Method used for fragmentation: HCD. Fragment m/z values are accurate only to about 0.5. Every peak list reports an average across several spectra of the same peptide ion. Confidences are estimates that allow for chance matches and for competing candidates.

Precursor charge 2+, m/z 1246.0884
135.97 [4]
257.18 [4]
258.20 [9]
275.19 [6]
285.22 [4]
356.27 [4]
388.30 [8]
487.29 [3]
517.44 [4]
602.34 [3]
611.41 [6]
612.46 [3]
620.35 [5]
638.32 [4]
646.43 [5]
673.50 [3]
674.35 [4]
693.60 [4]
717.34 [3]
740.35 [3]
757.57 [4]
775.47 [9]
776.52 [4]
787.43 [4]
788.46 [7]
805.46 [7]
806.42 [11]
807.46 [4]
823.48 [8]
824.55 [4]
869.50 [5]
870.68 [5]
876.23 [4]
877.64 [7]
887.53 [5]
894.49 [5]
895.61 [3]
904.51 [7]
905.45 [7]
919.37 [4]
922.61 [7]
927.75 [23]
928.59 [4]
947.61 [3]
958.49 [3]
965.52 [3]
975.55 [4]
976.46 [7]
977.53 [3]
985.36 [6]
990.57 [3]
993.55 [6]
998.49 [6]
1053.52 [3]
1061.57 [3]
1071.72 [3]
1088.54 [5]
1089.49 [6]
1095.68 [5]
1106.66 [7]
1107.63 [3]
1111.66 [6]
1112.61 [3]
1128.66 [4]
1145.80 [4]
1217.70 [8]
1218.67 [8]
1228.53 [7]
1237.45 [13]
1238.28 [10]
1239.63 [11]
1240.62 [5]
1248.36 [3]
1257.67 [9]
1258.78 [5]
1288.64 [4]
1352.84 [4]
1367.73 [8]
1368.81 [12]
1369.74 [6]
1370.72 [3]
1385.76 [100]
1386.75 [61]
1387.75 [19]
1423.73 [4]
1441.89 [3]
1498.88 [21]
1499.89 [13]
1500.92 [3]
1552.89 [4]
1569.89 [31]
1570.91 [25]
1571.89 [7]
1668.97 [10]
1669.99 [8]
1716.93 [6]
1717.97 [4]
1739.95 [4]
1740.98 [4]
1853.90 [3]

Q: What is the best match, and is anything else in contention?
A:
1) GGSTGYDNAVALPAGGRGDEEELQK - 99%

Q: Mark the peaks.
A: y3 at 388.30 | y4 at 517.44 | y5 at 646.43 | y6 at 775.47 | y8 at 947.61 | y11 at 1217.70 | y12 at 1288.64 | y13 at 1385.76 | y13(2+) at 693.60 | y14 at 1498.88 | y15 at 1569.89 | y16 at 1668.97 | y17 at 1739.95 | y18(2+) at 927.75 | y22(2+) at 1145.80 | b7 at 638.32 | b9 at 823.48 | b10 at 922.61 | b11 at 993.55 | b12 at 1106.66 | b19 at 1716.93 | y2-H2O at 257.18 | y2-NH3 at 258.20 | y13-H2O at 1367.73 | y13-NH3 at 1368.81 | y15-NH3 at 1552.89 | b4-H2O at 285.22 | b7-H2O at 620.35 | b9-H2O at 805.46 | b9-NH3 at 806.42 | b10-H2O at 904.51 | b10-NH3 at 905.45 | b11-H2O at 975.55 | b11-NH3 at 976.46 | b12-H2O at 1088.54 | b12-NH3 at 1089.49 | b14-NH3 at 1257.67 | a10 at 894.49 | a11 at 965.52 | prec-H2O(2+) at 1237.45 | y6+i at 776.52 | b9-NH3+i at 807.46 | b9+i at 824.55 | b11-NH3+i at 977.53 | b12+i at 1107.63 | b14-NH3+i at 1258.78 | y13-NH3+i at 1369.74 | y13+i at 1386.75 | y14+i at 1499.89 | y15+i at 1570.91 | y16+i at 1669.99 | b19+i at 1717.97 | y17+i at 1740.98

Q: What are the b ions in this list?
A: b7, b9, b10, b11, b12 and b19.

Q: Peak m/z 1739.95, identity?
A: The m/z 1739.95 peak is y17, meaning the last 17 residues (AVALPAGGRGDEEELQK), charge 1+.

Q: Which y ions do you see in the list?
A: y3, y4, y5, y6, y8, y11, y12, y13, y14, y15, y16, y17, y18 and y22.

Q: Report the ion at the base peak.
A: m/z 1385.76 is identified as y13, representing the last 13 residues (PAGGRGDEEELQK), charge 1+.